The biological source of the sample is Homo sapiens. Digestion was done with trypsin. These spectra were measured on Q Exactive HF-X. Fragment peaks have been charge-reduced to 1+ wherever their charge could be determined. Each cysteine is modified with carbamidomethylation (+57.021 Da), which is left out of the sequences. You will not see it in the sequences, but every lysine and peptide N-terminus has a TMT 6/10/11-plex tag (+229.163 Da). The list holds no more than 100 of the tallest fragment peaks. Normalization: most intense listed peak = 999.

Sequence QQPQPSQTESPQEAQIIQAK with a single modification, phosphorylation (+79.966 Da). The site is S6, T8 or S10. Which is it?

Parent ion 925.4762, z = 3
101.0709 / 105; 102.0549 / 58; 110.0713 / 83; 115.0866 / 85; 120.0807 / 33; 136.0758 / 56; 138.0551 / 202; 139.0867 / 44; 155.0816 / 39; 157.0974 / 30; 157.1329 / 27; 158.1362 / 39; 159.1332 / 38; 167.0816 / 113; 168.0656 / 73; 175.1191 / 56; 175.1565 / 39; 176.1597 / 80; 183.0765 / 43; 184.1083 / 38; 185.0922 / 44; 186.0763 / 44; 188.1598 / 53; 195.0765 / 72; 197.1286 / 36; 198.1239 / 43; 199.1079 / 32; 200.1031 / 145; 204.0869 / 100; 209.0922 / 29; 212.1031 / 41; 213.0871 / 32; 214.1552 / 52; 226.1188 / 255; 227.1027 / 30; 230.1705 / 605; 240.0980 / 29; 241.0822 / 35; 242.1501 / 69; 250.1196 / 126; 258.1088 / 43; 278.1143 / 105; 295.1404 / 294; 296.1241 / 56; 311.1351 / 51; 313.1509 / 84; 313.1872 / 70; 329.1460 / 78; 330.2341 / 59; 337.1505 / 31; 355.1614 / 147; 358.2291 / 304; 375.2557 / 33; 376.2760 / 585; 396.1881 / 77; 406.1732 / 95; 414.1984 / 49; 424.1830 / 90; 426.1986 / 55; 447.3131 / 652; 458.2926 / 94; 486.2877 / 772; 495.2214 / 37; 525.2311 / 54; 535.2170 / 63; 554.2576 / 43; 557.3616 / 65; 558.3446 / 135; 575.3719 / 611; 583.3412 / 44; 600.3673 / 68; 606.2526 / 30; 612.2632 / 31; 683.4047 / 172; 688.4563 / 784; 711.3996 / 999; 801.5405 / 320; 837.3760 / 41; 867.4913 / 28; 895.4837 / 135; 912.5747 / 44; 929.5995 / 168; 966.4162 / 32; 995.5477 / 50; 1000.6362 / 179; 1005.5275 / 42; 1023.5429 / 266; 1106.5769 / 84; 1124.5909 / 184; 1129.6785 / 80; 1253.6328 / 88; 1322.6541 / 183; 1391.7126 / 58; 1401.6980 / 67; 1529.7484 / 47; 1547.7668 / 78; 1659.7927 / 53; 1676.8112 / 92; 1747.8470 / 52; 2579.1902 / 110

b8 at 1124.5909 and b9 at 1253.6328 will fit S10 but will not fit T8. The assignment to S10 agrees with b6 at 895.4837, b7 at 1023.5429 and b8 at 1124.5909, while the assignment to S6 does not. The site of modification is S10; the peptide is QQPQPSQTES[+79.9663]PQEAQIIQAK.

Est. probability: 0.99
Identified fragments:
376.2760 → y1
447.3131 → y2
575.3719 → y3
688.4563 → y4
801.5405 → y5
929.5995 → y6
1000.6362 → y7
1129.6785 → y8
358.2291 → b1
486.2877 → b2
583.3412 → b3
711.3996 → b4
895.4837 → b6
1023.5429 → b7
1124.5909 → b8
1253.6328 → b9
557.3616 → y3-H2O
558.3446 → y3-NH3
912.5747 → y6-NH3
1005.5275 → b7-H2O
1106.5769 → b8-H2O
1322.6541 → b10-H3PO4
1547.7668 → b12-H3PO4
1676.8112 → b13-H3PO4
1747.8470 → b14-H3PO4
330.2341 → a1
458.2926 → a2
683.4047 → a4
867.4913 → a6
995.5477 → a7
157.0974 → internal-PS-CO
167.0816 → internal-PS-H2O
185.0922 → internal-PS
198.1239 → internal-QP-CO
200.1031 → internal-AQ
214.1552 → internal-QI-CO
226.1188 → internal-QP
240.0980 → internal-QE-H2O
242.1501 → internal-QI
258.1088 → internal-QE
295.1404 → internal-QPS-H2O
311.1351 → internal-QEA-H2O
313.1509 → internal-QPS
313.1872 → internal-AQI
329.1460 → internal-QEA
337.1505 → internal-PQE-H2O
355.1614 → internal-PQE
414.1984 → internal-PSQT
426.1986 → internal-PQEA
554.2576 → internal-PQEAQ
101.0709 → imm(Q)
102.0549 → imm(E)
230.1705 → intact tag